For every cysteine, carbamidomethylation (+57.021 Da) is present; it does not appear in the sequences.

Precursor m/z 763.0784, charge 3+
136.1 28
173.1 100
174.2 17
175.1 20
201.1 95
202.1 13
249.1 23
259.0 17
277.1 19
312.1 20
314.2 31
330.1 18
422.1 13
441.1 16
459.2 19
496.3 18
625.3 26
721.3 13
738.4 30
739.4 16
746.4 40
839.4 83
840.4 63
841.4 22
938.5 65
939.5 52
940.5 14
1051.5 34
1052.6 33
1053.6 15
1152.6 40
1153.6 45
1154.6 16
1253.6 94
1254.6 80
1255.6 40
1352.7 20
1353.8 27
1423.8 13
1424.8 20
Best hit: SILYEEEAVTTLVTLEALHR (very high, 99%)
Modifications: none; Precursor mass error: +1.2 ppm; Share of listed intensity explained: 62%; Backbone bonds with an ion: 14 of 19; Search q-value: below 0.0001; Taxon: Trichodesmium erythraeum
Peaks accounted for:
136.1 → imm Y
173.1 → a2
175.1 → y1
201.1 → b2
249.1 → y4²⁺
312.1 → y2
314.2 → b3
496.3 → y4
625.3 → y5
721.3 → y6-NH3
738.4 → y6
739.4 → y6 13C
839.4 → y7
938.5 → y8
1051.5 → y9
1152.6 → y10
1253.6 → y11
1254.6 → y11 13C
1352.7 → y12
1423.8 → y13

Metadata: Sample species: Trichodesmium erythraeum IMS101. The sample: strain: IMS101. Enzyme: trypsin. Spectra from Orbitrap Fusion. Low-resolution MS/MS; allow 0.5 m/z on fragment masses.